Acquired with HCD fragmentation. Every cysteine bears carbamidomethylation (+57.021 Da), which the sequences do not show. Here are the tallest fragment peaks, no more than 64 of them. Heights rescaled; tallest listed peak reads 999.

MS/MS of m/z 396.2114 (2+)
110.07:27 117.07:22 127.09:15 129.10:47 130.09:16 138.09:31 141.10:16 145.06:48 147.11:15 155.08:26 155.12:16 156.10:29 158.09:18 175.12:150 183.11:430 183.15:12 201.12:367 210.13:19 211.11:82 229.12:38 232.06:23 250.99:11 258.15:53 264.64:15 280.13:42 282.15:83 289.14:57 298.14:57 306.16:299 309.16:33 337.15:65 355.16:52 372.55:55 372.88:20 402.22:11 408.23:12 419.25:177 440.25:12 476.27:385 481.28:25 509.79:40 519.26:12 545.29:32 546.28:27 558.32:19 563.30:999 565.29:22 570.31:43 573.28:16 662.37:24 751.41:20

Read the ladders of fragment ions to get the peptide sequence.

In neutral form, the 2+ precursor at m/z 396.2114 has a mass of 790.408 Da.

y-ion ladder, read starting at the C-terminus, from H2O plus a proton (19.018):
y1 175.12: +156.10 = R
y2 306.16: +131.04 = M
y3 419.25: +113.09 = L/I
y4 476.27: +57.02 = G
y5 563.30: +87.03 = S
y6 662.37: +99.07 = V
The whole peptide (MH+) lies 129.05 above the last y ion, matching E

Peptide match EVSGLMR; calc. mass 790.401 Da. Caveat: nothing in these steps tells L from I.

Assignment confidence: 99%
Explained peaks:
SG-28 internal: 117.07
SG internal: 145.06
y1-17: 158.09
y1: 175.12
a2: 201.12
b2-18: 211.11
b2: 229.12
SGL internal: 258.15
y5(2+): 282.15
y2-17: 289.14
b3-18: 298.14
y2: 306.16
b4-18: 355.16
y3-17: 402.22
y3: 419.25
y4: 476.27
y5-18: 545.29
y5-17: 546.28
y5: 563.30
y6: 662.37